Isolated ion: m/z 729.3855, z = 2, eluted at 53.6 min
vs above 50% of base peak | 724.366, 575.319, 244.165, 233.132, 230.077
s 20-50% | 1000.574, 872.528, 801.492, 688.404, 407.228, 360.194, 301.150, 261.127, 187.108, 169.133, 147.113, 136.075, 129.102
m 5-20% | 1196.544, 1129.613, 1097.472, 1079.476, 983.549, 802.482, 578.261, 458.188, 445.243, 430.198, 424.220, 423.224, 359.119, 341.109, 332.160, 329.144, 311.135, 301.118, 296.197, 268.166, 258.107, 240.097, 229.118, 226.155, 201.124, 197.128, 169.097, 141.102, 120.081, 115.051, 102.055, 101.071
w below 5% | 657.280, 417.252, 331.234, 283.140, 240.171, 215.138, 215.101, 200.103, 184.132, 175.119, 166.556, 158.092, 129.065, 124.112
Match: GGDVEQALLPAYPK (0.99)
Chemical formula: C66H104N16O21; Precursor error: +0.2 ppm; Share of listed intensity explained: 61%; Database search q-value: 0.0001; Protein's organism: Escherichia coli; Measured neutral mass: 1456.756 Da
Explained peaks:
ion	m/z
y5	575.319
y2	244.165
b3	230.077
a4	301.150
y1	147.113
y8	872.528
y1-H2O	129.102
y6	688.404
y3	407.228
imm(Y)	136.075
y7	801.492
int. DV-CO	187.108
y9	1000.574
int. PA	169.097
y10	1129.613
int. PAY	332.160
b4	329.144
int. VE	229.118
y2-H2O	226.155
int. PA-CO	141.102
imm(E)	102.055
b5	458.188
int. EQ-H2O	240.097
int. LPAY	445.243
y9-NH3	983.549
b2	115.051
b4-H2O	311.135
imm(Q)	101.071
int. VE-CO	201.124
int. EQ	258.107
int. DV	215.101
b7	657.280
int. QA	200.103

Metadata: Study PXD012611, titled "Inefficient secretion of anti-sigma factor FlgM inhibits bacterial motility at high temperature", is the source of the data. The sample originates from Escherichia coli. Recorded for this sample: run type: fraction series; material: cells; pool: peptides of all growth temperatures (37°C and 42°C); extract: high pH reversed-phase peptide fraction. enzyme=trypsin. The mass spectrometer used for acquisition was Q Exactive.